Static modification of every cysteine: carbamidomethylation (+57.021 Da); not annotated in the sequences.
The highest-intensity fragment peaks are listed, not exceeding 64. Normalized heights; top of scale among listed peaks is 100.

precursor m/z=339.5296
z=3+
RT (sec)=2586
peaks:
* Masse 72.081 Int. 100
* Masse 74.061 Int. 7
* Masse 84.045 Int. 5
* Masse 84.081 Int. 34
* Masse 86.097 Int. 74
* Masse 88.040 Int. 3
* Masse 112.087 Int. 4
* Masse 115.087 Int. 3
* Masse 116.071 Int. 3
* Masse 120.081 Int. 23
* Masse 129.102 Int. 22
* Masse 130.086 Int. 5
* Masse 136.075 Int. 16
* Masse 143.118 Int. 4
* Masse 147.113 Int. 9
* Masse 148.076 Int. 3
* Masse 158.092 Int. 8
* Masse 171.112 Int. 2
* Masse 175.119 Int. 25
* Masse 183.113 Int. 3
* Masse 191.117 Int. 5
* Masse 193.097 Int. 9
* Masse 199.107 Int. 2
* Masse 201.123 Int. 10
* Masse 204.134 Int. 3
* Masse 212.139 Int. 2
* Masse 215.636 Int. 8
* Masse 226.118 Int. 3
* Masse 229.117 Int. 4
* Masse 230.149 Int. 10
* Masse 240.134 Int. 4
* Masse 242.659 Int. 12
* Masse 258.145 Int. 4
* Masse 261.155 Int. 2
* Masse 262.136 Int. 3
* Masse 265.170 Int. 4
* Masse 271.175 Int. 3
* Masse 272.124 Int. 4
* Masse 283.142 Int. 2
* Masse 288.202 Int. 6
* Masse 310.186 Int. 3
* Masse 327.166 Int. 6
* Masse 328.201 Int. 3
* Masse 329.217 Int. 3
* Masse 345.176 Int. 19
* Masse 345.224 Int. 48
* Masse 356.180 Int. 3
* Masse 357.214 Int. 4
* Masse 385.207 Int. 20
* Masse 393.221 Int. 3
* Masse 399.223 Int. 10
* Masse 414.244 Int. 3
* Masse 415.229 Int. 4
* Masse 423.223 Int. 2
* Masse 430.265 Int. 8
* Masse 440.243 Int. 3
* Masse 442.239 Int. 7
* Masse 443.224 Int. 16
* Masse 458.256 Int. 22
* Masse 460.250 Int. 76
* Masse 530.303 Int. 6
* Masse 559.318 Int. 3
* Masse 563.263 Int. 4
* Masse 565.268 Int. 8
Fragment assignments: 72.081 (imm(V)) | 74.061 (a1) | 84.081 (imm(K-NH3)) | 86.097 (imm(L/I)) | 88.040 (imm(D)) | 112.087 (imm(R-NH3)) | 143.118 (GL-CO internal) | 158.092 (y1-NH3) | 171.112 (GL internal) | 175.119 (y1) | 201.123 (DI-CO internal) | 212.139 (b2-H2O) | 229.117 (DI internal) | 230.149 (b2) | 271.175 (y2-NH3) | 272.124 (VN(deam)G internal) | 288.202 (y2) | 327.166 (b3-H2O) | 328.201 (y3-NH3) | 345.176 (b3) | 345.224 (y3) | 357.214 (KDI internal) | 385.207 (IVN(deam)G internal) | 430.265 (a4) | 442.239 (y4-H2O) | 443.224 (y4-NH3) | 458.256 (b4) | 460.250 (y4) | 559.318 (y5)
Sequences that fit:
- TKDIVN(deam)GLR [98%]
PTMs: deamidation on N6; Monoisotopic mass: 1015.5662 Da; Precursor error: +0.7 ppm; Intensity explained: 72%; Bonds covered: 7 of 8; From protein: F-actin-capping protein subunit beta (Capzb, P47757); Neutral mass: 1015.567 Da; Stretches of unproven order: T1-K2

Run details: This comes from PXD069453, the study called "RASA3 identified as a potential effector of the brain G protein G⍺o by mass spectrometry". Sample origin: Mus musculus. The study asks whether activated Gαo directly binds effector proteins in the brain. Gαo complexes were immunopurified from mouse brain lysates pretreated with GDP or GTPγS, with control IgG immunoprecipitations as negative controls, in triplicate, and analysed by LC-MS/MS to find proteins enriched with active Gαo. The sample: material: whole brain lysate immunoprecipitate; treatment: control IgG IP; extract: gel plug in-gel tryptic digest. Protein digestion was performed with trypsin. Setup: Q Exactive Plus, HCD.